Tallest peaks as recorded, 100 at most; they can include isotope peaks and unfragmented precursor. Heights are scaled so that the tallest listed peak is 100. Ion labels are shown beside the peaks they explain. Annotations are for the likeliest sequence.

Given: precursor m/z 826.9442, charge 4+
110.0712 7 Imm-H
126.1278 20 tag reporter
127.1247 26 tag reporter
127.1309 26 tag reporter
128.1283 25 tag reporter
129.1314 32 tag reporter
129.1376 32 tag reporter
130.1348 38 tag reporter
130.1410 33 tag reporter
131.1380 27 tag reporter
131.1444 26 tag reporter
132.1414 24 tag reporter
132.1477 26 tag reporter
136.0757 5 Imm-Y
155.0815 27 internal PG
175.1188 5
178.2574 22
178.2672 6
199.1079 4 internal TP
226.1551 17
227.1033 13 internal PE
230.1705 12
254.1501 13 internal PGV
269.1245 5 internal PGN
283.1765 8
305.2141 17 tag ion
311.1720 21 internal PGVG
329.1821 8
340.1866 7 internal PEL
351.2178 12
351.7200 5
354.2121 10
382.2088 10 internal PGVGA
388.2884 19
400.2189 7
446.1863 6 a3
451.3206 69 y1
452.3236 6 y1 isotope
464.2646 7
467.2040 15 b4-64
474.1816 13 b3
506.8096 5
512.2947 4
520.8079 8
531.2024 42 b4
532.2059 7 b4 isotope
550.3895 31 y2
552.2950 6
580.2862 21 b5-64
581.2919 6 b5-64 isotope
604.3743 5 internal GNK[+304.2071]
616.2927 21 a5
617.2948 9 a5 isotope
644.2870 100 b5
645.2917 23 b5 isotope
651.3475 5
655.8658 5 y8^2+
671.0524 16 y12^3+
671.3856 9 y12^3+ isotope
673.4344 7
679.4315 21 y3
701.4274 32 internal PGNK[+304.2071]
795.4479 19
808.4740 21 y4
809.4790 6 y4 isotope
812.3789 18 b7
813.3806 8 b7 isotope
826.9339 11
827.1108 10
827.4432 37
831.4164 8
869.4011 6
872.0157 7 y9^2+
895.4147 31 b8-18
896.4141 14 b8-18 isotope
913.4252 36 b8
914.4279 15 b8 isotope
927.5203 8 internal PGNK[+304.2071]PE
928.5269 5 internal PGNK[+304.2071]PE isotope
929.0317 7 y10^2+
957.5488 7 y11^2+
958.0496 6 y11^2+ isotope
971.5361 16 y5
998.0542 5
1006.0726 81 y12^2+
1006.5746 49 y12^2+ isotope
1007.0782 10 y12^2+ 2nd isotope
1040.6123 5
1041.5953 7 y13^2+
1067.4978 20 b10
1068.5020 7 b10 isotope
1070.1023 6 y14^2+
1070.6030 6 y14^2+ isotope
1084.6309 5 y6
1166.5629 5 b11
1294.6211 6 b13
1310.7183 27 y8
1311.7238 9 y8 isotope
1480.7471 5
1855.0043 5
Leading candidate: [+42.0106]-M[+15.9949]FHGIPATPGVGAPGNK[+304.2071]PELYEEVK[+304.2071]
Match confidence: very strong, 99%
PTMs: acetylation on the N-terminus, oxidation on M1, a TMTpro tag on K17 and a TMTpro tag on K25
Theoretical neutral mass: 3303.7459 Da
Explained intensity: 83%
Cleavages seen: 19 of 24
Observed mass: 3303.748 Da
Order taken from the database: M1-H3, P6-A7, P9-G10, P18-E19

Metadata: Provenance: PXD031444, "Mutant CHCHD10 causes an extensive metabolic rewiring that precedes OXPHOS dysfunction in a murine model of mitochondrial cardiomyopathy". The biological source of the sample is Mus musculus. Sample conditions: material: heart. The proteins were cleaved with trypsin. Peptides were fragmented with HCD and the spectra were recorded on Orbitrap Fusion Lumos.